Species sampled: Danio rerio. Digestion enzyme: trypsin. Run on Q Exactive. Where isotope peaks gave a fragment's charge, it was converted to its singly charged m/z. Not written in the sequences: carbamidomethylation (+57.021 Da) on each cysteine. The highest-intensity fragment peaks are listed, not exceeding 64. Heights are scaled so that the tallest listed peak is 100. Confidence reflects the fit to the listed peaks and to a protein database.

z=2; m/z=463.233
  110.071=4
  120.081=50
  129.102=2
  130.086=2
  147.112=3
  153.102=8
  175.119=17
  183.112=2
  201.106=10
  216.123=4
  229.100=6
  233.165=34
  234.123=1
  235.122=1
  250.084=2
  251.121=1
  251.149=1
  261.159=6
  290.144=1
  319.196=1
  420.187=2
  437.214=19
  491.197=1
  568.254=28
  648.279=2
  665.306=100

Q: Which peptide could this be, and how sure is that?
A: FLPMFDR [99%]

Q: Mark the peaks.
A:
- y(5)+, 665.31
- immonium F, 120.08
- a(2)+, 233.17
- y(4)+, 568.25
- y(3)+, 437.21
- y(1)+, 175.12
- int(PM-CO), 201.11
- b(2)+, 261.16
- int(PM), 229.10
- y(5)-NH3+, 648.28
- y(3)-NH3+, 420.19
- int(PMFD), 491.20
- y(2)+, 290.14

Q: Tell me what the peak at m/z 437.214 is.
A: At m/z 437.214 the ion is y(3)+, which denotes the last 3 residues (FDR), charge 1+.

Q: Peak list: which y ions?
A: y1, y2, y3, y4 and y5.

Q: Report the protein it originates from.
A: 10 kDa heat shock protein, mitochondrial (hspe1, Q6IQI7), residues 7 to 13.

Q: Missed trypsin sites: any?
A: No.